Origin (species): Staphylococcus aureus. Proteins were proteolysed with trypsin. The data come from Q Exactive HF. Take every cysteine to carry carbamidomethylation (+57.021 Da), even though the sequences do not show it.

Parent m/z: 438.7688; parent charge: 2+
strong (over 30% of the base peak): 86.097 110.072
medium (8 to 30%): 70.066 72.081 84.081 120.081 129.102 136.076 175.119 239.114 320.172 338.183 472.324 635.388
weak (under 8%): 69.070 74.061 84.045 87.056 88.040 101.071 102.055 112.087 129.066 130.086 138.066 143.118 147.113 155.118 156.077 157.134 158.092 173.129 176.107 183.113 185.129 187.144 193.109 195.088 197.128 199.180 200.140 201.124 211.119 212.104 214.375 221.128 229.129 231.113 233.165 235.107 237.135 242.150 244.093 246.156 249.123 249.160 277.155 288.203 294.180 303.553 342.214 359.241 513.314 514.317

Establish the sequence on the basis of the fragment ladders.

With m/z 438.7688 and charge 2+, the precursor has a neutral mass of 875.523 Da.

Take water plus a proton (19.018) as the start and read the y series from the C-terminus:
y1 175.119: +156.101 = R
y2 246.156: +71.037 = A
y3 359.241: +113.085 = L/I
y4 472.324: +113.083 = L/I
y5 635.388: +163.064 = Y
How far from the last y ion to MH+? 241.14 = a gap that fits L/I + Q (order open)

b series | from N-terminus | start H+ (1.007):
b? 129.066: +128.059 = a gap that fits Q, or A + G (order open)
b? 242.150: +113.084 = L/I

That gives (128.059 Da)LYLLAR; these steps do not settle the rest. Read L as L or I.

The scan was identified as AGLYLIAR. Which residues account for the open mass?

128.059: AG, 128.059 by calculation
Total: 875.523 Da calculated, 875.523 Da from the precursor.

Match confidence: 99%
Ion assignments: 86.097 -> immonium L/I, 101.071 -> a2, 112.087 -> immonium R-NH3, 129.066 -> b2, 136.076 -> immonium Y, 158.092 -> y1-NH3, 175.119 -> y1, 229.129 -> y2-NH3, 242.150 -> b3, 246.156 -> y2, 342.214 -> y3-NH3, 359.241 -> y3, 472.324 -> y4, 635.388 -> y5